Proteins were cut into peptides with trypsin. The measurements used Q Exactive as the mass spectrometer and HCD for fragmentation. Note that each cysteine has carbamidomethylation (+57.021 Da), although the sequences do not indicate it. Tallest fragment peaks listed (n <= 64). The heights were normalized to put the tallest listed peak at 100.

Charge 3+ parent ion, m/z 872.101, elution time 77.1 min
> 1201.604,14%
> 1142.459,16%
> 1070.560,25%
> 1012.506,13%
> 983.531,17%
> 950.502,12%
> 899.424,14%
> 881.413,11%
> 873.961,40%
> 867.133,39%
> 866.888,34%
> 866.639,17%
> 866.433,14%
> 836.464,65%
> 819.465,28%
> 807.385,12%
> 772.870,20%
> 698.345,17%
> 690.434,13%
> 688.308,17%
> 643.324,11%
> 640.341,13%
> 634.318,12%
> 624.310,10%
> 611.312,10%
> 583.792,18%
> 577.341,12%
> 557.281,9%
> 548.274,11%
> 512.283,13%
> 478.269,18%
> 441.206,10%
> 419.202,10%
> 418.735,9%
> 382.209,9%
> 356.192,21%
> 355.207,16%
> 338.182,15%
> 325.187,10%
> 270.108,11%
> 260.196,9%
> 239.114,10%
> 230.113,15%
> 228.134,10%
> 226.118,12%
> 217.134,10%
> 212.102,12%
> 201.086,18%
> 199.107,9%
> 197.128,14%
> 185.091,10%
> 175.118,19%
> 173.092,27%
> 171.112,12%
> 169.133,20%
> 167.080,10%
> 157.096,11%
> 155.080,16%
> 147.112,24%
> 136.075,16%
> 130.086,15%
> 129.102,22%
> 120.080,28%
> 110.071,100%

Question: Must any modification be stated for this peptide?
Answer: Negative.

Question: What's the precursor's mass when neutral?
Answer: The expression (m/z − 1.00728) × 3 evaluates to 2613.281 Da.

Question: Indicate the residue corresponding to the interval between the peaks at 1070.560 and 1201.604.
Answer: gap=131.044; residue=methionine (M); residue mass=131.040

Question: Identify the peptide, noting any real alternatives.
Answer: TPVANQSSNLTATQMSFPVQGVHTV (confidence 99%)

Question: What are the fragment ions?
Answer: H immonium = 110.071 | F immonium = 120.080 | a2 = 171.112 | b2 = 199.107 | y4^2 = 228.134 | int PVQ = 325.187 | y3-H2O = 338.182 | y3 = 356.192 | int PVAN = 382.209 | y8^2 = 418.735 | y5 = 512.283 | b6 = 611.312 | y6 = 640.341 | b7 = 698.345 | y8 = 836.464 | parent-NH3^3 = 866.433 | b9-H2O = 881.413 | b9 = 899.424 | y9 = 983.531 | b10 = 1012.506 | y10 = 1070.560 | y11 = 1201.604

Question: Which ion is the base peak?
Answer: The peak at m/z 110.071 is assigned to H immonium, which represents the immonium ion of histidine.